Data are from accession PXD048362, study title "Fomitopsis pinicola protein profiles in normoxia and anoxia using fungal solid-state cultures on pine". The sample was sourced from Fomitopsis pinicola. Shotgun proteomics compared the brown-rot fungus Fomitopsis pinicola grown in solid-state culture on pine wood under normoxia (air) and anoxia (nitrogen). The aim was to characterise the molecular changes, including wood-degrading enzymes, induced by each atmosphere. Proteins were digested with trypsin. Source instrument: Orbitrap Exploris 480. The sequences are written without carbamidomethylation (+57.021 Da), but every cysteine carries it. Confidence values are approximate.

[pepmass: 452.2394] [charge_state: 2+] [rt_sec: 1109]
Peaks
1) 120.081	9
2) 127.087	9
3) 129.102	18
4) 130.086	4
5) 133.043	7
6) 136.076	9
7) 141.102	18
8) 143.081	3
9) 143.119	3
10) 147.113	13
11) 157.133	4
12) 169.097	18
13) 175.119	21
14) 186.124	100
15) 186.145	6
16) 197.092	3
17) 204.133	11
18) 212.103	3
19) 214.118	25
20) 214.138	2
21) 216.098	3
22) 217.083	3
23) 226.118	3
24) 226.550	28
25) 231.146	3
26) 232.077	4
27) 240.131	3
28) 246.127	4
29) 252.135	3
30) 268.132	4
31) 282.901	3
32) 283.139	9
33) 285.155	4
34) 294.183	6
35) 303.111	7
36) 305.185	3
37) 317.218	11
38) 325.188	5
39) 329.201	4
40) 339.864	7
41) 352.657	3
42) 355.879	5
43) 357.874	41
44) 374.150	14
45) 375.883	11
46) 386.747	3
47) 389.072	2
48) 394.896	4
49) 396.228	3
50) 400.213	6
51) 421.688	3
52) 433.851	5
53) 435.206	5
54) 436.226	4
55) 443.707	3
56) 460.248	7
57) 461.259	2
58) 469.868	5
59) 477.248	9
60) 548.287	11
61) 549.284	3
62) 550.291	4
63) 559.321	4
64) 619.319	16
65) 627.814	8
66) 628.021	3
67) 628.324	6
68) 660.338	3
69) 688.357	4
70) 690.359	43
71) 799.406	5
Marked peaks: 147.113: y1 +K | 204.133: y2 +G | 317.218: y3 +L | 477.248: y4 +C | 548.287: y5 +A | 619.319: y6 +A | 690.359: y7 +A | 214.118: b2 +NV | 285.155: b3 +A | 129.102: y1-H2O | 130.086: y1-NH3 | 197.092: b2-NH3 | 268.132: b3-NH3 | 186.124: a2 | 303.111: AAC internal | 374.150: AAAC internal | 133.043: imm. C(cam)
First choice: NVAAACLGK
Estimated confidence: 0.50
Alternative assignments: NVAAACIGK 0.50
Leucine and isoleucine cannot be told apart here.
Precursor neutral mass: 902.464 Da